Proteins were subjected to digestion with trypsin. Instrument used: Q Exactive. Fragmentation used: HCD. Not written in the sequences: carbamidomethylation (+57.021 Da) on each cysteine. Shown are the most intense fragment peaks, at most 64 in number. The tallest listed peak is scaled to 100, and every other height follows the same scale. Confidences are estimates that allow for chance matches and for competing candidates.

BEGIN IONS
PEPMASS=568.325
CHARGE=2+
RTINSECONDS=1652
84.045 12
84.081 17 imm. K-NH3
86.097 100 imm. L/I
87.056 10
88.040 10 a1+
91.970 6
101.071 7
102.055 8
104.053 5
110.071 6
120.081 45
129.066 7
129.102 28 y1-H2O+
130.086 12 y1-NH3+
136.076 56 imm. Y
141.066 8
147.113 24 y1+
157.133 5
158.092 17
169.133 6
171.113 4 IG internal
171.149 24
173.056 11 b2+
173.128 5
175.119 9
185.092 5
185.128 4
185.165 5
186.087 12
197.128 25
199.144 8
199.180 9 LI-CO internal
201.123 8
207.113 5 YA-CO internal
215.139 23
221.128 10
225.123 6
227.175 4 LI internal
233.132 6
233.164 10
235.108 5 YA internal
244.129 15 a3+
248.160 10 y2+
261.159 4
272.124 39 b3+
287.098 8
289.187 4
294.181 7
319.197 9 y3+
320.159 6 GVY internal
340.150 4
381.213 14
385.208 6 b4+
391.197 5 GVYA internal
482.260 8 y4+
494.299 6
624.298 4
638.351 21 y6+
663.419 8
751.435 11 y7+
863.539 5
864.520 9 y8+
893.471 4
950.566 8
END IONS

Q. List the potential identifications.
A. {"DGVLIGVYATK": "99%"}

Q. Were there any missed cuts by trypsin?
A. No missed cleavages.